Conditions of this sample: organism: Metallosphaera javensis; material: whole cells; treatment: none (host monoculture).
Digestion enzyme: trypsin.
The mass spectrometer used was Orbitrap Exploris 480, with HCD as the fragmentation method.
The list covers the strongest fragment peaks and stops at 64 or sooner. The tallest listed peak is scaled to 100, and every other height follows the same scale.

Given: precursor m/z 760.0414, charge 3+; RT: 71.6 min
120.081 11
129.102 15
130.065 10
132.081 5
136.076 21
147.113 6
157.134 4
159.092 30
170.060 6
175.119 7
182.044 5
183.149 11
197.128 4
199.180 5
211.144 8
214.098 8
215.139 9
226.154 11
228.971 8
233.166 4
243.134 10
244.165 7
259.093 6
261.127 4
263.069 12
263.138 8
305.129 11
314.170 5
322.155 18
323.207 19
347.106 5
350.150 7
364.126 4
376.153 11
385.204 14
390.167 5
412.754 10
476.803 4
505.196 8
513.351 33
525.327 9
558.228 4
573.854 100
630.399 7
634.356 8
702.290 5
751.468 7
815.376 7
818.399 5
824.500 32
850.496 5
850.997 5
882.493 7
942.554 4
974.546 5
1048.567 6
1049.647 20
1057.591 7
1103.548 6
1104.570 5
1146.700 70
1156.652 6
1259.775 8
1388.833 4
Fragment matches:
y1	147.113
y2	244.165
y8	818.399
y11	1103.548
y1-18	129.102
y2-18	226.154
y6-17(2+)	322.155
immonium Y	136.076
Candidate sequences:
- METNLPGVYAVGDIASVEGMPK - 60%
Neutral mass: 2277.102 Da
Probable co-eluting peptide: WYNGPTLEEALDM[+15.9949]LEIPPKPVDKPLR (4+), giving y1 175.119, b2 350.150, y4 513.351, y7 824.500, y9 1049.647, y10 1146.700, y11 1259.775, y12 1388.833